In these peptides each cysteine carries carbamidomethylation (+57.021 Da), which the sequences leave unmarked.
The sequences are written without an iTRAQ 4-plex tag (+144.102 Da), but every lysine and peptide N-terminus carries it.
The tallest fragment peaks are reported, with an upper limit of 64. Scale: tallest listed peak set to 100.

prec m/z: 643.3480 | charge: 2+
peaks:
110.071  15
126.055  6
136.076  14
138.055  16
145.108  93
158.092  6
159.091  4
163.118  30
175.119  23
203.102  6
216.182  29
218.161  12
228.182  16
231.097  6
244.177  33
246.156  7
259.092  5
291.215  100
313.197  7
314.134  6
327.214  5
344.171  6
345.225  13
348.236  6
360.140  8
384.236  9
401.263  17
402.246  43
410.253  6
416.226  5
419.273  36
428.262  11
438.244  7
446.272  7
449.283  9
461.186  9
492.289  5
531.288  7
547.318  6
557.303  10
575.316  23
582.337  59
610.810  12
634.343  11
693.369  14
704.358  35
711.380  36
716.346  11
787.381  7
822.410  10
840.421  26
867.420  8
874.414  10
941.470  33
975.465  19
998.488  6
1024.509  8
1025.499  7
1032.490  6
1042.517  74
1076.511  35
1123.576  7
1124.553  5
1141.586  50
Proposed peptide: VTTEEYQK
How sure: 99%
Calculated mass: 1284.6805 Da
Taxon: Mus musculus
Precursor neutral mass: 1284.681 Da
Peak assignments: 136.08 [imm Y], 145.11 [tag ion], 203.10 [int. TT], 216.18 [a1], 231.10 [int. TE], 244.18 [b1], 259.09 [int. EE], 291.22 [y1], 327.21 [b2-H2O], 345.23 [b2], 360.14 [int. TEE], 401.26 [y2-H2O], 402.25 [y2-NH3], 419.27 [y2], 428.26 [b3-H2O], 446.27 [b3], 461.19 [int. TTEE], 547.32 [a4], 557.30 [b4-H2O], 575.32 [b4], 582.34 [y3], 634.34 [precursor-H2O²⁺], 693.37 [y4-H2O], 704.36 [b5], 711.38 [y4], 822.41 [y5-H2O], 840.42 [y5], 867.42 [b6], 941.47 [y6], 1024.51 [y7-H2O], 1025.50 [y7-NH3], 1042.52 [y7]

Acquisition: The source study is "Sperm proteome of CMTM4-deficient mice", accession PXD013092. The biological material was derived from Mus musculus. Sample conditions: material: sperm; itraq mix: Cmtm4 knockout and wild type. Digestion protease: trypsin. Run on Q Exactive.